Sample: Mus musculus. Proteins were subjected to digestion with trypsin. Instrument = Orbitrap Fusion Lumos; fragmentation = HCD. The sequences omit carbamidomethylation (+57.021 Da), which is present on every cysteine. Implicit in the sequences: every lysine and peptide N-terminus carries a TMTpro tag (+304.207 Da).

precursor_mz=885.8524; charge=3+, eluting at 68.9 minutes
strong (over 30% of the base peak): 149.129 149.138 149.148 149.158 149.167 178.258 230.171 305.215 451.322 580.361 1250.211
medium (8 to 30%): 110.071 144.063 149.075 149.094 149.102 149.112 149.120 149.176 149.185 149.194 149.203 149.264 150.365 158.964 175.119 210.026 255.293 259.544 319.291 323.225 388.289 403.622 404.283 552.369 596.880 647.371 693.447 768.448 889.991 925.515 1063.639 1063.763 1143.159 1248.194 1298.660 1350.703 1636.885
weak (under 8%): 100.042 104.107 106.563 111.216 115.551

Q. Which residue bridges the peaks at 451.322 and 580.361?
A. The peaks are 129.039 apart, matching glutamate (E) with residue mass 129.043.

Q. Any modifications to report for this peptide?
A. No, none to report.

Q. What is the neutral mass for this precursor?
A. Applying (m/z − 1.00728) × 3 yields 2654.535 Da.

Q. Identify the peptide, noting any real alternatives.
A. VNELKLDDNEALIEK
Assignment confidence: 99%

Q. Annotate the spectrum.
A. whole tag (305.22), b1 (404.28), y1 (451.32), y2 (580.36), b5^2 (596.88), b3 (647.37), y3 (693.45), b8^2 (768.45), b10^2 (889.99), b11^2 (925.52), y9 (1350.70)

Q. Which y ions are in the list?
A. y1, y2, y3 and y9.